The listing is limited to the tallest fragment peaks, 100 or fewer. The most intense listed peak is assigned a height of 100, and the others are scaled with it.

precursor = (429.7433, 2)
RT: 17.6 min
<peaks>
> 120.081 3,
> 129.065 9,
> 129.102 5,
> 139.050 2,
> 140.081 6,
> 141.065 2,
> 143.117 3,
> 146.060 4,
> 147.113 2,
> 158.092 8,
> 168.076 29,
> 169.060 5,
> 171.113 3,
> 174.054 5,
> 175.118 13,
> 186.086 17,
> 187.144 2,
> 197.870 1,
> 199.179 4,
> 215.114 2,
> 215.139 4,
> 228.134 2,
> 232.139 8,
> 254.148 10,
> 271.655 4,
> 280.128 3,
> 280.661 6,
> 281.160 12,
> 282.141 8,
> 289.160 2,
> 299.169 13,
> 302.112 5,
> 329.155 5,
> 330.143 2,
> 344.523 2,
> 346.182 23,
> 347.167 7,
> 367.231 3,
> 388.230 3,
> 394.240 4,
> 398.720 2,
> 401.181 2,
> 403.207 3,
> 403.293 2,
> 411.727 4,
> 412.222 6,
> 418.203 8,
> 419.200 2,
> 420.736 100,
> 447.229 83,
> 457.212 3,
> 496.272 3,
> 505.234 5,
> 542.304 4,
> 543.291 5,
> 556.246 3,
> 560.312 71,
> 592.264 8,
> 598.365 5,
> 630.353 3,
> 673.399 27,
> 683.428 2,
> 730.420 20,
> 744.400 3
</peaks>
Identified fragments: y1 +R (175.12) | y2 +G (232.14) | y3 +N (346.18) | y4 +T (447.23) | y5 +L (560.31) | y5++ (280.66) | y6 +I (673.40) | y7 +G (730.42) | b2 +QG (186.09) | b3 +I (299.17) | y2-NH3 (215.11) | y3-NH3 (329.16) | y5-H2O (542.30) | y5-NH3 (543.29) | y5-H2O++ (271.66) | b2-H2O (168.08) | b2-NH3 (169.06) | b3-H2O (281.16) | b3-NH3 (282.14) | b4-H2O (394.24) | b5-NH3 (496.27) | a2 (158.09) | prec-H2O++ (420.74) | GI-CO internal (143.12) | GI internal (171.11) | LT-CO internal (187.14) | LT internal (215.14)
Putative peptide: QGILTNGR (confidence 0.99)
Precursor error: +0.2 ppm
Explained intensity: 77%
Protein: Small ribosomal subunit protein eS6 (rps-6, Q9NEN6)
Residues: 65-72
Organism: Caenorhabditis elegans
Neutral mass: 857.472 Da
Order not shown by the fragments: none

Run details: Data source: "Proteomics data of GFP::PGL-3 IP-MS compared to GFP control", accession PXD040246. Sample origin: Caenorhabditis elegans. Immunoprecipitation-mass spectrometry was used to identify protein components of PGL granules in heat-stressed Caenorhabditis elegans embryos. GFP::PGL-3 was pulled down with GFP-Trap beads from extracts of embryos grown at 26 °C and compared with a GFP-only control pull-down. Experimental condition: material: embryos; treatment: heat stress (26 °C); extract: GFP-Trap immunoprecipitation. Digestion enzyme: trypsin. The spectra come from Orbitrap Exploris 480, and fragmentation was by HCD.